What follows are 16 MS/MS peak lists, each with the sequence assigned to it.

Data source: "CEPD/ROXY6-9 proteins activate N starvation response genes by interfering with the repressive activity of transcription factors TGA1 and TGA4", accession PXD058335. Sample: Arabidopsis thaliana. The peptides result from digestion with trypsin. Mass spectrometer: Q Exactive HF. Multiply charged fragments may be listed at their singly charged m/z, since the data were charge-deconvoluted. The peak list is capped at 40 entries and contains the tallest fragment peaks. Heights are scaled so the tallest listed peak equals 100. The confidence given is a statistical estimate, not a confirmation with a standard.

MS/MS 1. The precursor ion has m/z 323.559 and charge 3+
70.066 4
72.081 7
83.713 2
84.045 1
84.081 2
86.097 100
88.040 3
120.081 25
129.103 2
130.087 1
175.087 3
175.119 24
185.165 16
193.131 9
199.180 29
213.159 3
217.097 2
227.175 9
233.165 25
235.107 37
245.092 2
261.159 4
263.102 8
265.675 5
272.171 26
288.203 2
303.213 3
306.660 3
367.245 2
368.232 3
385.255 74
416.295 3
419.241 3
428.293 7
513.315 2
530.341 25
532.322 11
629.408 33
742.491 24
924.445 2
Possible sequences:
* LLLVNLKR: high, 99%
Modifications: none | Formula: C45H85N13O10 | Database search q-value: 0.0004
Peak identities: {"72.081": "immonium V", "84.081": "immonium K-NH3", "86.097": "immonium L/I", "175.119": "y1", "185.165": "int LV-CO", "199.180": "a2", "213.159": "int LV", "227.175": "b2", "265.675": "y4²⁺", "303.213": "y2", "416.295": "y3", "428.293": "y7²⁺", "513.315": "y4-NH3", "530.341": "y4", "629.408": "y5", "742.491": "y6"}

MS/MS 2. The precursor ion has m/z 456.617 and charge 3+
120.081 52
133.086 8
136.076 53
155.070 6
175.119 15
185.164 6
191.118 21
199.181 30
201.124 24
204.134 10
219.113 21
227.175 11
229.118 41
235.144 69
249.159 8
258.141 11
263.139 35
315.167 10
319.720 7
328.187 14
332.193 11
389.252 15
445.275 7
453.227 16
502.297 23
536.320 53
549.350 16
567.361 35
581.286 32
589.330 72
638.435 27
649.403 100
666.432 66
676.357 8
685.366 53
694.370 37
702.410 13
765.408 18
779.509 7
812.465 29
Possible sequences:
* LRLPSVLSGLQGK: high, 99%
Modifications: none | Formula: C61H110N18O17 | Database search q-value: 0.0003
Peak identities: {"204.134": "y2", "315.167": "y3-NH3", "332.193": "y3", "445.275": "y4", "502.297": "y5", "549.350": "b5-H2O", "567.361": "b5", "589.330": "y6", "638.435": "a6", "649.403": "b6-NH3", "666.432": "b6", "702.410": "y7", "779.509": "b7"}

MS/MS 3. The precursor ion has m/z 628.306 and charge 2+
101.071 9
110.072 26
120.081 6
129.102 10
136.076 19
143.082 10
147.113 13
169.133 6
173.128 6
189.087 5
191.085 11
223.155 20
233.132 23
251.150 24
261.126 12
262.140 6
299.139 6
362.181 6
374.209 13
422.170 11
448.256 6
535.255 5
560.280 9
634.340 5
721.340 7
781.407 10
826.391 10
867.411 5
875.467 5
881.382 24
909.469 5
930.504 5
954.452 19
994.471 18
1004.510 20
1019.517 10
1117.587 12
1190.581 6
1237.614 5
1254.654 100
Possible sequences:
* SMQQFTDSLAK: fairly high, 90%
Modifications: none | Formula: C53H86N14O19S | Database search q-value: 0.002
Peak identities: {"101.071": "immonium Q", "120.081": "immonium F", "129.102": "y1-H2O", "147.113": "y1", "191.085": "a2", "634.340": "y6", "781.407": "y7", "909.469": "y8", "1019.517": "y9-H2O"}

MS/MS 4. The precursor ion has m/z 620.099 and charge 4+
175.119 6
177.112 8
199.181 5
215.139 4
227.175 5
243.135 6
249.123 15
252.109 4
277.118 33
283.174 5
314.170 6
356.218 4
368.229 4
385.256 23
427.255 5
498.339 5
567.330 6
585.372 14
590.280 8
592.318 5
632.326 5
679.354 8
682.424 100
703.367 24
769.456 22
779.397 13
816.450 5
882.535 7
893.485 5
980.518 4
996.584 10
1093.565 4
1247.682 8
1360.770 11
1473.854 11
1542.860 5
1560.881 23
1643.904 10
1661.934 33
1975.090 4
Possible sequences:
* FEILEAITSLLNHNISPSLPLR: high, 99%
Modifications: none | Formula: C113H185N29O33 | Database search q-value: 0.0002
Peak identities: {"175.119": "y1", "199.181": "int IL-CO", "215.139": "int IT", "227.175": "int IL", "243.135": "int EI", "249.123": "a2", "252.109": "int NH", "277.118": "b2", "314.170": "int LEA", "356.218": "int EIL", "368.229": "y3-NH3", "385.256": "y3", "427.255": "int ILEA", "498.339": "y4", "567.330": "y10²⁺", "585.372": "y5", "632.326": "b5", "682.424": "y6", "703.367": "b6", "769.456": "y7", "816.450": "b7", "882.535": "y8", "996.584": "y9", "1247.682": "y11", "1360.770": "y12", "1473.854": "y13", "1542.860": "y14-H2O", "1560.881": "y14", "1661.934": "y15", "1975.090": "y18"}

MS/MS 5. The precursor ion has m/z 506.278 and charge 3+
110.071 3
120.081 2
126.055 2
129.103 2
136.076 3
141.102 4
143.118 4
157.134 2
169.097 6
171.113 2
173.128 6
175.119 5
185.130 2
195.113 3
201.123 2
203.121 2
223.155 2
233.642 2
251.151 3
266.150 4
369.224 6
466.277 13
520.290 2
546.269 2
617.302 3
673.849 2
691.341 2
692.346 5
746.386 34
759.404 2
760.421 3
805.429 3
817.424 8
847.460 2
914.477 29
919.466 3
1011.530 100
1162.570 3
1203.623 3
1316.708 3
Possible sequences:
* TVLHGHINDIELR: fairly high, 90%
Modifications: none | Formula: C66H109N21O20 | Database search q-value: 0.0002
Peak identities: {"110.071": "immonium H", "173.128": "a2", "175.119": "y1", "201.123": "b2", "759.404": "y6", "1203.623": "y10", "1316.708": "y11"}

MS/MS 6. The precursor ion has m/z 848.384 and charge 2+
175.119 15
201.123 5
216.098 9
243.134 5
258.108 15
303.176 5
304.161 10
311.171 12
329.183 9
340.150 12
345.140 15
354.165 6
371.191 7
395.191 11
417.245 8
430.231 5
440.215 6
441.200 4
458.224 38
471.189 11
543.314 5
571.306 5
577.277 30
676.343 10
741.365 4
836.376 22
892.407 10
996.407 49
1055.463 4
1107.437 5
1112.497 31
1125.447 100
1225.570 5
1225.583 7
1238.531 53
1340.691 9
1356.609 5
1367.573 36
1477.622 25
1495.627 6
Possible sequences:
* LSQEIEC(+57.02)C(+57.02)VC(+57.02)LER: high, 99%
Modifications: carbamidomethylation on C7, carbamidomethylation on C8 and carbamidomethylation on C10 | Formula: C67H114N20O25S3 | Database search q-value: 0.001
Peak identities: {"175.119": "y1", "201.123": "b2", "216.098": "int SQ", "243.134": "int EI", "258.108": "int QE", "304.161": "y2", "311.171": "b3-H2O", "329.183": "b3", "345.140": "int SQE", "371.191": "int QEI", "417.245": "y3", "430.231": "a4", "440.215": "b4-H2O", "441.200": "b4-NH3", "458.224": "b4", "543.314": "a5", "571.306": "b5", "577.277": "y4", "676.343": "y5", "836.376": "y6", "996.407": "y7", "1107.437": "y8-H2O", "1125.447": "y8", "1238.531": "y9", "1367.573": "y10", "1477.622": "y11-H2O", "1495.627": "y11"}

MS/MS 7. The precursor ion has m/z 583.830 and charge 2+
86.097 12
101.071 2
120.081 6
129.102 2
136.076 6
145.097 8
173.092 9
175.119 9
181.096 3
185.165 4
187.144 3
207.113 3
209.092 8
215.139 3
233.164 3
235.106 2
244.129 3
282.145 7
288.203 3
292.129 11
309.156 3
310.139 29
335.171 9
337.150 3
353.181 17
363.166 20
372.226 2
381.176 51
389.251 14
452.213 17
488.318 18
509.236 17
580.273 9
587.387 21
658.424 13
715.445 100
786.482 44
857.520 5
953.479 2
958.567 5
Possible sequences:
* (-17.03)-QPTAAGAVVTLR: high, 99%
Modifications: cyclisation to pyroglutamate on the N-terminus | Formula: C51H87N15O16 | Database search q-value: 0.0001
Peak identities: {"86.097": "immonium L/I", "101.071": "immonium Q", "145.097": "int TA-CO", "173.092": "int TA", "175.119": "y1", "181.096": "a2", "187.144": "int TL-CO", "209.092": "b2", "215.139": "int TL", "244.129": "int TAA", "282.145": "a3", "288.203": "y2", "292.129": "b3-H2O", "310.139": "b3", "353.181": "a4", "363.166": "b4-H2O", "372.226": "y3-NH3", "381.176": "b4", "389.251": "y3", "452.213": "b5", "488.318": "y4", "509.236": "b6", "580.273": "b7", "587.387": "y5", "658.424": "y6", "715.445": "y7", "786.482": "y8", "857.520": "y9", "958.567": "y10"}

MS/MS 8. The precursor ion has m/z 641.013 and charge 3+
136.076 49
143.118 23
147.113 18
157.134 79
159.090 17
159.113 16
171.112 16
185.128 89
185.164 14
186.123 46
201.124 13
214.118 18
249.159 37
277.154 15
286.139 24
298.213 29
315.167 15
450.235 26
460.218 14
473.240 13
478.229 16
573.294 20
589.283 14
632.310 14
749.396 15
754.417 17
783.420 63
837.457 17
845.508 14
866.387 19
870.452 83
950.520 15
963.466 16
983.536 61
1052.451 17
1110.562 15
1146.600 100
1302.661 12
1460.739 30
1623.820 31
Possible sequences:
* ALIYGTGVYLSPMHASLK: fairly high, 90%
Modifications: none | Formula: C89H141N21O24S | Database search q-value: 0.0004
Peak identities: {"136.076": "immonium Y", "147.113": "y1", "157.134": "a2", "185.128": "b2", "201.124": "y4-NH3²⁺", "249.159": "int IY-CO", "277.154": "int IY", "298.213": "b3", "315.167": "int GTGV", "783.420": "y7", "870.452": "y8", "983.536": "y9", "1146.600": "y10", "1623.820": "y15"}

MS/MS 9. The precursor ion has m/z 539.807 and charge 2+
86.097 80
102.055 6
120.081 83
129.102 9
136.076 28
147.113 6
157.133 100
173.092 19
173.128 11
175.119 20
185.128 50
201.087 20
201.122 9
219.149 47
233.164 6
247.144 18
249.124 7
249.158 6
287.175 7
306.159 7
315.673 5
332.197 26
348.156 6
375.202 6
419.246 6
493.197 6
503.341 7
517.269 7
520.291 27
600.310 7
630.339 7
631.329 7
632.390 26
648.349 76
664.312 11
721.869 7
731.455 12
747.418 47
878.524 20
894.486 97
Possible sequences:
* AIFVQTLMR: high, 99%
Modifications: none | Formula: C49H83N13O12S | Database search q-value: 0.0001
Peak identities: {"86.097": "immonium L/I", "120.081": "immonium F", "157.133": "a2", "175.119": "y1", "185.128": "b2", "219.149": "int FV-CO", "247.144": "int FV", "306.159": "y2", "315.673": "y5-H2O²⁺", "332.197": "b3", "375.202": "int FVQ", "419.246": "y3", "520.291": "y4", "630.339": "y5-H2O", "631.329": "y5-NH3", "648.349": "y5", "747.418": "y6", "894.486": "y7"}

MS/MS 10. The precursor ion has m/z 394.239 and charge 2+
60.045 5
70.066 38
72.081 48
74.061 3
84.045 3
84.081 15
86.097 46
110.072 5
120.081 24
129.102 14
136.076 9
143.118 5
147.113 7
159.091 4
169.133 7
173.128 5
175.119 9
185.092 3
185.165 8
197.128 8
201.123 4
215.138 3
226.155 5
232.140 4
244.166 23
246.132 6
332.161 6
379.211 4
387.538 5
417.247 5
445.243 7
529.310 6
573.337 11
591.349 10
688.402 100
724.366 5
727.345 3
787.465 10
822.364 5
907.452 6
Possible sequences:
* VPSFIPK: high, 98%
Modifications: none | Formula: C39H62N8O9 | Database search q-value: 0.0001
Peak identities: {"60.045": "immonium S", "70.066": "immonium P", "72.081": "immonium V", "84.081": "immonium K-NH3", "86.097": "immonium L/I", "120.081": "immonium F", "129.102": "y1-H2O", "147.113": "y1", "169.133": "a2", "185.092": "int PS", "197.128": "b2", "226.155": "y2-H2O", "244.166": "y2", "332.161": "int PSF", "445.243": "int PSFI", "573.337": "y5-H2O", "591.349": "y5", "688.402": "y6", "787.465": "p"}

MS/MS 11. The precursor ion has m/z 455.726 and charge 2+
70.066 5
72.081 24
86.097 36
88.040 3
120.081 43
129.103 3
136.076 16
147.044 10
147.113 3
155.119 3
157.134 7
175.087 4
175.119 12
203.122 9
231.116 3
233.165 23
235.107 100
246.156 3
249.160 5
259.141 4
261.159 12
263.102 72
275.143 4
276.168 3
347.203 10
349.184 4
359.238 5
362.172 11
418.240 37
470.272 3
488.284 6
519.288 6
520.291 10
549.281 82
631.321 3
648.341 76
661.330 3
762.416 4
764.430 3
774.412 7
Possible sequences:
* DFVMAATR: high, 99%
Modifications: none | Formula: C39H63N11O12S | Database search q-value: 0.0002
Peak identities: {"72.081": "immonium V", "88.040": "a1", "120.081": "immonium F", "175.119": "y1", "203.122": "int VM-CO", "231.116": "int VM", "235.107": "a2", "259.141": "y2-NH3", "263.102": "b2", "275.143": "y5²⁺", "276.168": "y2", "347.203": "y3", "362.172": "b3", "418.240": "y4", "549.281": "y5", "631.321": "y6-NH3", "648.341": "y6"}

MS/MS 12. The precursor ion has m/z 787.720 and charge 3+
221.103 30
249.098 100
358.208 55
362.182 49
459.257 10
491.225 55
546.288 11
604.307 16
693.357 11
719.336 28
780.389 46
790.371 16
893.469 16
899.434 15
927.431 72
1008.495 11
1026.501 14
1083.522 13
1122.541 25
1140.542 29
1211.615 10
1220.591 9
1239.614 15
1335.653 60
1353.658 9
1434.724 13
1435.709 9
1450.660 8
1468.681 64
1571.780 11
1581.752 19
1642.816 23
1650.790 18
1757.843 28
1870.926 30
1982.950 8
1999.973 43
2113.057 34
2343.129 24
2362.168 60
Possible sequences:
* (-17.03)-QHLEIDAHVGGVNDISFSTPNK: high, 99%
Modifications: cyclisation to pyroglutamate on the N-terminus | Formula: C103H157N29O35 | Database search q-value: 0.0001
Peak identities: {"221.103": "a2", "249.098": "b2", "358.208": "y3", "362.182": "b3", "459.257": "y4", "491.225": "b4", "546.288": "y5", "604.307": "b5", "693.357": "y6", "719.336": "b6", "780.389": "y7", "790.371": "b7", "893.469": "y8", "899.434": "b17-H2O²⁺", "927.431": "b8", "1008.495": "y9", "1026.501": "b9", "1083.522": "b10", "1122.541": "y10", "1140.542": "b11", "1211.615": "a12", "1239.614": "b12", "1335.653": "y13", "1353.658": "b13", "1434.724": "y14", "1450.660": "b14-H2O", "1468.681": "b14", "1571.780": "y15", "1581.752": "b15", "1642.816": "y16", "1650.790": "b16-H2O", "1757.843": "y17", "1870.926": "y18", "1982.950": "y19-NH3", "1999.973": "y19", "2113.057": "y20"}

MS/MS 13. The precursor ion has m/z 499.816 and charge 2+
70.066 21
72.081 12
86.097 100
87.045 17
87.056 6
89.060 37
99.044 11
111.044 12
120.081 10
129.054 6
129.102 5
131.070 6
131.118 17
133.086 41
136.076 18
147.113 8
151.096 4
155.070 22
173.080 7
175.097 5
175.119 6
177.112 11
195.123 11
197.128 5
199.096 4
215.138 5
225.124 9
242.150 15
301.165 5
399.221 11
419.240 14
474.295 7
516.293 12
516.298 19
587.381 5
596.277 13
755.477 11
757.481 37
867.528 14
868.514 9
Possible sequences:
* IQGLIDLVK: high, 99%
Modifications: none | Formula: C46H83N11O13 | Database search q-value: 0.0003
Peak identities: {"72.081": "immonium V", "86.097": "immonium L/I", "129.102": "y1-H2O", "147.113": "y1", "225.124": "b2-NH3", "242.150": "b2", "399.221": "int GLID", "474.295": "y4", "587.381": "y5", "757.481": "y7", "867.528": "y8-H2O", "868.514": "y8-NH3"}

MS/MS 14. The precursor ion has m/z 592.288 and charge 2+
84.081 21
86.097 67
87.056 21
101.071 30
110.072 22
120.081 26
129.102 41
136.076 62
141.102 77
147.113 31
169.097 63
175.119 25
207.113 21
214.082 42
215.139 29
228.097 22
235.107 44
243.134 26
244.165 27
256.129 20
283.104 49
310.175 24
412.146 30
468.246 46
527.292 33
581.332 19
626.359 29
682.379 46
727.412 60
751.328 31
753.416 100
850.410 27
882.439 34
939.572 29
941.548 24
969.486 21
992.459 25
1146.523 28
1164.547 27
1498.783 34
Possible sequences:
* YAVVTLSDC(+57.02)R: fairly high, 90%
Modifications: carbamidomethylation on C9 | Formula: C50H82N14O17S | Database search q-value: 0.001
Peak identities: {"86.097": "immonium L/I", "136.076": "immonium Y", "175.119": "y1", "207.113": "a2", "235.107": "b2", "751.328": "y6", "850.410": "y7"}

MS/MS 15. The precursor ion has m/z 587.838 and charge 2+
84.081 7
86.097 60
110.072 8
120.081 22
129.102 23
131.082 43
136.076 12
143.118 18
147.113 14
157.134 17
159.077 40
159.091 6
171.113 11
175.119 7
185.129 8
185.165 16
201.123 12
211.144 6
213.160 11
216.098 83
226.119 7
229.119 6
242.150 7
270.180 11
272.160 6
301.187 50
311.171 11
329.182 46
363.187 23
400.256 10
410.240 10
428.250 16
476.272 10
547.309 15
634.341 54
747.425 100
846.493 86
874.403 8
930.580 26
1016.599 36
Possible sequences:
* SAGLVLSALSEK: high, 99%
Modifications: none | Formula: C51H91N13O18 | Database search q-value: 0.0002
Peak identities: {"84.081": "immonium K-NH3", "86.097": "immonium L/I", "129.102": "y1-H2O", "131.082": "a2", "143.118": "int GL-CO", "147.113": "y1", "157.134": "int AL-CO", "159.077": "b2", "171.113": "int GL", "185.129": "int AL", "185.165": "int LV-CO", "201.123": "int LS", "213.160": "int LV", "216.098": "b3", "242.150": "int AGL", "270.180": "int GLV", "272.160": "int LSA", "301.187": "a4", "311.171": "b4-H2O", "329.182": "b4", "363.187": "y3", "400.256": "a5", "410.240": "b5-H2O", "428.250": "b5", "476.272": "y4", "547.309": "y5", "634.341": "y6", "747.425": "y7", "846.493": "y8", "1016.599": "y10"}

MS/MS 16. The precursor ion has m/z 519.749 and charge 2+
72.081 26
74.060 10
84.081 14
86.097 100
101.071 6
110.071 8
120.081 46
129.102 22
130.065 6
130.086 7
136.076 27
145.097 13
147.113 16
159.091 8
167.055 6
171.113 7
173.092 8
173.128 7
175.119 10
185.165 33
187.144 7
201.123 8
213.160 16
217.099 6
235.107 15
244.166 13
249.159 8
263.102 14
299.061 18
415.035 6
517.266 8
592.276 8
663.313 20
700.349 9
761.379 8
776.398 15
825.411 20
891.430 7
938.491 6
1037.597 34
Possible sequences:
* FDIAC(+57.02)DGLK: high, 99%
Modifications: carbamidomethylation on C5 | Formula: C45H71N11O15S | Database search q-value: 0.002 | Source protein: Replication factor C subunit 2 (RFC2, Q9CAM7) | Taxon: Arabidopsis thaliana
Peak identities: {"84.081": "immonium K-NH3", "86.097": "immonium L/I", "120.081": "immonium F", "129.102": "y1-H2O", "130.086": "y1-NH3", "147.113": "y1", "235.107": "a2", "263.102": "b2", "592.276": "y5", "663.313": "y6", "776.398": "y7", "891.430": "y8"}